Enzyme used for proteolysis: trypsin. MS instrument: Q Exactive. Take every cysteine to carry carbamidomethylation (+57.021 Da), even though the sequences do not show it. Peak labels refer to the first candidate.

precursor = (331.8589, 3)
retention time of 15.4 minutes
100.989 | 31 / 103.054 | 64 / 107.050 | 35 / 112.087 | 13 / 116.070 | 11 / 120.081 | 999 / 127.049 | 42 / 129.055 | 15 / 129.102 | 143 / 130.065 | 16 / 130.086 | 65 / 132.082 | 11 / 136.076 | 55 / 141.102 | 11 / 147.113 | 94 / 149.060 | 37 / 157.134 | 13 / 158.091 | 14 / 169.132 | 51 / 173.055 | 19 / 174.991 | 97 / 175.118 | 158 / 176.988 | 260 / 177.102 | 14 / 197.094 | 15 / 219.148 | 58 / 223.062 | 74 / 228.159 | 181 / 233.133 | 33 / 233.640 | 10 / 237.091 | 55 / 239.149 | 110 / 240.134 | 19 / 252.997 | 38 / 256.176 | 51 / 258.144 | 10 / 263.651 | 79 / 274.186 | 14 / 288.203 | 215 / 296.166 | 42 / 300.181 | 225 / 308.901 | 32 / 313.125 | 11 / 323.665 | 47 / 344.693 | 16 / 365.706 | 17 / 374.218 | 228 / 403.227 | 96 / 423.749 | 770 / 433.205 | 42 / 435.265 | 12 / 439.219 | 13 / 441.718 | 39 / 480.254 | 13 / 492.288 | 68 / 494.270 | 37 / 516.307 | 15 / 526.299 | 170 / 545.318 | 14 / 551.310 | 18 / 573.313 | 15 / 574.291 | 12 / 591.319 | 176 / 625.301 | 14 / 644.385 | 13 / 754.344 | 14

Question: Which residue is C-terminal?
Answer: The residue is arginine (R).

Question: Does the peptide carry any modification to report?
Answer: No modifications to list.

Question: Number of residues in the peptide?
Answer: 8 residues.

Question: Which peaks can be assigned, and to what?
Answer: 175.118 y1, 274.186 y2, 494.270 y4, 591.319 y5, 296.166 y5 2+, 374.218 y6 2+, 423.749 y7 2+, 158.091 y1-NH3, 256.176 y2-H2O, 574.291 y5-NH3, 365.706 y6-NH3 2+, 219.148 a2, 112.087 imm R-NH3, 120.081 imm F, 136.076 imm Y

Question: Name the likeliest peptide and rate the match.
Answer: FVRPGYVR (99%)

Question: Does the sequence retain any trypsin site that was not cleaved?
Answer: None.

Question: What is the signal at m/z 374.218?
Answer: m/z 374.218 = y6 2+; the last 6 residues (RPGYVR), charge 2+.

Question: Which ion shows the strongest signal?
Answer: m/z 120.081 represents imm F, namely the immonium ion of phenylalanine.